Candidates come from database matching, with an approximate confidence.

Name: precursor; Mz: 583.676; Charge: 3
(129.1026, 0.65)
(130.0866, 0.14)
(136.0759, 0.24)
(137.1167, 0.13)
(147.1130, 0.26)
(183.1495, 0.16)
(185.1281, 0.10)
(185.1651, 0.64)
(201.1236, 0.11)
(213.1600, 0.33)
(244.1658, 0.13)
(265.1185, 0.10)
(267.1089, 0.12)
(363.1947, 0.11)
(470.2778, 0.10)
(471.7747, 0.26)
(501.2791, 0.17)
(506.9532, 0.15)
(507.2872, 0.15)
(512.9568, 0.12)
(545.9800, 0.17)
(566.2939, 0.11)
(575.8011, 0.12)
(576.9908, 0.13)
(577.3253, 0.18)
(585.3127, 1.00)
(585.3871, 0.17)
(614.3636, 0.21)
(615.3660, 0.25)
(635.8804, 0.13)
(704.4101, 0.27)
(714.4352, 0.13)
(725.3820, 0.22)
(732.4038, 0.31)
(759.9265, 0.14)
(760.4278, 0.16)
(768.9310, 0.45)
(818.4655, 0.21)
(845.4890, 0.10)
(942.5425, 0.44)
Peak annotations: 147.1130 y1, 732.4038 y6, 845.4890 y7, 942.5425 y8, 471.7747 y8(2+), 635.8804 y11(2+), 704.4101 y12(2+), 768.9310 y13(2+), 512.9568 y13(3+), 818.4655 y14(2+), 545.9800 y14(3+), 213.1600 b2, 566.2939 b5, 129.1026 y1-18, 130.0866 y1-17, 759.9265 y13-18(2+), 185.1651 a2, 201.1236 int. SL, 267.1089 int. EH, 760.4278 y13-18(2+) 13C
Potential peptides:
  IVEHSLKPLGWQTLK (99%)
Formula: C82H133N21O21
Bonds covered: 9 of 14
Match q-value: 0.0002
Source protein: Vacuolar protein sorting-associated protein 33A (car, Q9Y1I2)
Location: 512-526
Species: Drosophila melanogaster
Residues the ladder does not order: L6-K7, G10-L14

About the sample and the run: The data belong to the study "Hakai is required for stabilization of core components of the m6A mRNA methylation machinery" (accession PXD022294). The biological material was derived from Drosophila melanogaster. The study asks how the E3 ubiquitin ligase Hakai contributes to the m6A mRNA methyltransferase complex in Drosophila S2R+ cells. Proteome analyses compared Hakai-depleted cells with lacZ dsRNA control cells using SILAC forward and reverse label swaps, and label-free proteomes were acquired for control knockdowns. Sample conditions: strain: S2R+; material: cells; silac mix: Hakai knockdown (heavy) vs lacZ control knockdown (light), forward. Proteolytic enzyme: trypsin. The spectra come from Q Exactive Plus, and fragmentation was by HCD.